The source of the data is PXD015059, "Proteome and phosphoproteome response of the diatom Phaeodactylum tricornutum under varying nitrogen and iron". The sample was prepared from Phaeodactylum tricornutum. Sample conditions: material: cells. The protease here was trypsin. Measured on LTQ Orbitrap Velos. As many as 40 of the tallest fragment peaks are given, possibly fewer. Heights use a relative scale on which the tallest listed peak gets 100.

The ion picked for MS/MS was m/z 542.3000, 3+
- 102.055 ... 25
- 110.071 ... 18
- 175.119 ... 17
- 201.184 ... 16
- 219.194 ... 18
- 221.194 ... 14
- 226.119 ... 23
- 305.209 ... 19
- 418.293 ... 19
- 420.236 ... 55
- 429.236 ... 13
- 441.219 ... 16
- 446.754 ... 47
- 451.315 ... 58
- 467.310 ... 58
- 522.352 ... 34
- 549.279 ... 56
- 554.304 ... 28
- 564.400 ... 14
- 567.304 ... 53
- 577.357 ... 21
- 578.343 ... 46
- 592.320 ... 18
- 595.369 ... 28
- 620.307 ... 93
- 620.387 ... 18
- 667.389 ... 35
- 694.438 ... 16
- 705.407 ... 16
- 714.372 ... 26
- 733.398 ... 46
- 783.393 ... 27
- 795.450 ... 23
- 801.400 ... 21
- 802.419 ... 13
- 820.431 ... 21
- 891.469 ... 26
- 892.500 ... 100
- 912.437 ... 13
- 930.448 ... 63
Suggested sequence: (+304.21)-DEALPQLLHER - confident
Modified residues: an iTRAQ 8-plex tag on the N-terminus
Formula: C64[13C]7H117N20[15N]O22
Precursor mass error: -6.5 ppm
Share of listed intensity explained: 41%
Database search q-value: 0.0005
From protein: Prolyl 4-hydroxylase alpha subunit (PTTT1_LOCUS35464, A0A8J9SBU9)
Position in protein: 166-176
Protein's organism: Phaeodactylum tricornutum
Precursor neutral mass: 1623.878 Da
Annotated peaks: 892.500 y7, 549.279 b2, 420.236 b1, 446.754 y7++, 733.398 b4, 667.389 y5, 554.304 y4, 102.055 Imm-E, 795.450 y6, 226.119 int. PQ, 110.071 Imm-H, 592.320 a3, 175.119 y1, 705.407 a4, 441.219 y3